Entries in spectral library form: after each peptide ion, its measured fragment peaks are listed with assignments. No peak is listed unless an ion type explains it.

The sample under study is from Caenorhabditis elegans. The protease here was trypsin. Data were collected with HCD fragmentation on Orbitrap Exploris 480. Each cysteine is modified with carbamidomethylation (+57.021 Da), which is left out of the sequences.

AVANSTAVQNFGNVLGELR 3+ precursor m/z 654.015
120.080 [100] immonium F
143.117 [51] a2+
171.111 [44] b2+
175.119 [14] y1+
200.139 [14] int VQ-CO
228.134 [16] int VQ
243.110 [12] int QN
288.202 [15] y2+
474.267 [43] y4+
570.319 [16] y5-NH3+
587.349 [76] y5+
686.419 [19] y6+
697.350 [11] b8-NH3+
800.470 [14] y7+
857.486 [55] y8+
1004.551 [23] y9+
1118.589 [13] y10+
1246.655 [12] y11+
Probability correct: 99%

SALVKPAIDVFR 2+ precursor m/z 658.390
120.080 [5] immonium F
131.081 [4] a2+
159.076 [12] b2+
175.118 [11] y1+
272.159 [59] b3+
343.233 [7] a4+
371.229 [6] b4+
421.253 [8] y3+
473.277 [10] y8++
817.455 [100] y7+
945.548 [28] y8+
1044.619 [10] y9+
Probability correct: 99%

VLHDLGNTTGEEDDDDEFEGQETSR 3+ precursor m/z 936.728
120.080 [12] immonium F
159.076 [7] int TG
175.118 [13] y1+
187.070 [12] int GE
245.076 [5] int ED
262.151 [14] y2+
346.089 [6] int DDD
350.220 [7] b3+
363.200 [26] y3+
465.243 [8] b4+
477.222 [7] y8++
492.239 [24] y4+
496.249 [7] b10-NH3++
578.331 [13] b5+
620.300 [14] y5+
635.343 [9] b6+
677.315 [100] y6+
749.383 [16] b7+
788.352 [7] y7-H2O+
806.358 [74] y7+
832.426 [8] b8-H2O+
850.441 [19] b8+
863.860 [8] b16++
919.367 [7] b17-H2O++
933.476 [11] b9-H2O+
951.487 [13] b9+
953.429 [55] y8+
1008.496 [14] b10+
1082.460 [13] y9+
1083.468 [16] y9+ M+1
1137.548 [23] b11+
1197.493 [16] y10+
1266.610 [7] b12+
1312.531 [14] y11+
1427.538 [11] y12+
1525.560 [7] y13-NH3+
1542.581 [16] y13+
Probability correct: 99%

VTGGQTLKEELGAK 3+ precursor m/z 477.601
129.101 [63] y1-H2O+
130.086 [24] y1-NH3+
147.112 [53] y1+
173.127 [60] a2+
201.122 [31] b2+
218.150 [13] y2+
275.169 [16] y3+
344.153 [12] int TGGQ
388.250 [12] y4+
550.310 [13] y10-NH3++
587.331 [12] y11++
587.833 [13] y11++ M+1
606.829 [16] y12-H2O++
607.315 [44] b12++
615.836 [95] y12++
646.339 [24] y6+
657.351 [19] b7+
666.358 [100] y13++
774.434 [24] y7+
887.512 [21] y8+
988.568 [22] y9+
Probability correct: 99%

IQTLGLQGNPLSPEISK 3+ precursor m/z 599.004
129.101 [54] y1-H2O+
130.086 [19] y1-NH3+
147.112 [24] y1+
225.124 [18] b2-NH3+
234.144 [28] y2+
242.149 [64] b2+
325.188 [18] b3-H2O+
343.196 [20] b3+
435.746 [75] y8++
513.300 [39] b5+
561.310 [17] y16+++
573.318 [74] y5+
626.378 [17] b6+
660.355 [100] y6+
773.432 [41] y7+
Probability correct: 99%

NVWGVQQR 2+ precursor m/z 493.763
159.091 [29] immonium W
175.118 [10] y1+
186.123 [88] a2+
214.117 [22] b2+
286.152 [3] y2-NH3+
303.176 [2] y2+
378.691 [22] y6-NH3++
387.204 [8] y6++
400.199 [5] b3+
414.208 [3] y3-NH3+
431.234 [11] y3+
457.219 [4] b4+
530.303 [6] y4+
570.296 [3] y5-NH3+
587.322 [58] y5+
756.373 [5] y6-NH3+
773.400 [100] y6+
Probability correct: 99%